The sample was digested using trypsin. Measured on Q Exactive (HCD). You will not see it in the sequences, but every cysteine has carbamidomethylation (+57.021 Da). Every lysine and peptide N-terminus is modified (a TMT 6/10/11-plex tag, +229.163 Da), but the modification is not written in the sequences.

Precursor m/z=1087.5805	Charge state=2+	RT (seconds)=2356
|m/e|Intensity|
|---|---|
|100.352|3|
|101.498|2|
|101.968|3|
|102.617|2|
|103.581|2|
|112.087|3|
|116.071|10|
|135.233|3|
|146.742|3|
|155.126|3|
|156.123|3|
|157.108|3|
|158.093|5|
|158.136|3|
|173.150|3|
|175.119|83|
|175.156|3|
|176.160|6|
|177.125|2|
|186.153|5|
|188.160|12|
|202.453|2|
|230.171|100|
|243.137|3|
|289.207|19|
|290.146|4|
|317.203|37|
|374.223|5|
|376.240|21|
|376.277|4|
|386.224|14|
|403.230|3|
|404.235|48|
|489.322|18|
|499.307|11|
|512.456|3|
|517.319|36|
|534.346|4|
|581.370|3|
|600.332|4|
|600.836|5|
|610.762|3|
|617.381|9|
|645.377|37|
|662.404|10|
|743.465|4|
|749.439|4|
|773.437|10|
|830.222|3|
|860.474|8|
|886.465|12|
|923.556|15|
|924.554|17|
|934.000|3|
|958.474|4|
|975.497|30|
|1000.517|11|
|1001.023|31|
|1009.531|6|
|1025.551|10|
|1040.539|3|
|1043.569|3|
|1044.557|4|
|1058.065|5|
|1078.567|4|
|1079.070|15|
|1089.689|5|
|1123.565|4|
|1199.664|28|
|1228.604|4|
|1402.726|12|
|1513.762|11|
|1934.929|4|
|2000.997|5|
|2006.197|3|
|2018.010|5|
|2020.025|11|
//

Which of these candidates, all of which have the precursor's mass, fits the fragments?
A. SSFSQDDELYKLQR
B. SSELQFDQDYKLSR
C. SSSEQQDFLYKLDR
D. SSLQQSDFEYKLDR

Option D. Ion matches (b and y): 4 for A, 4 for B, 8 for C and 15 for D.

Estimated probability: 0.99
Fragment ions: immonium R-NH3 112.09, y1-H2O 157.11, y1-NH3 158.09, y1 175.12, tag ion 230.17, a1 289.21, y2 290.15, b1 317.20, a2 376.24, b2-H2O 386.22, y3 403.23, b2 404.24, a3 489.32, b3-H2O 499.31, b3 517.32, y7^2 600.33, y7^2 isotope 600.84, a4 617.38, b4 645.38, y4-NH3 743.47, int(YKLD) 749.44, b5 773.44, b6 860.47, b11^2 886.47, y5 923.56, y5 isotope 924.55, b12-H2O^2 934.00, b7-NH3 958.47, b7 975.50, b13^2 1000.52, precursor-H2O^2 1078.57, precursor-NH3^2 1079.07, y7 1199.66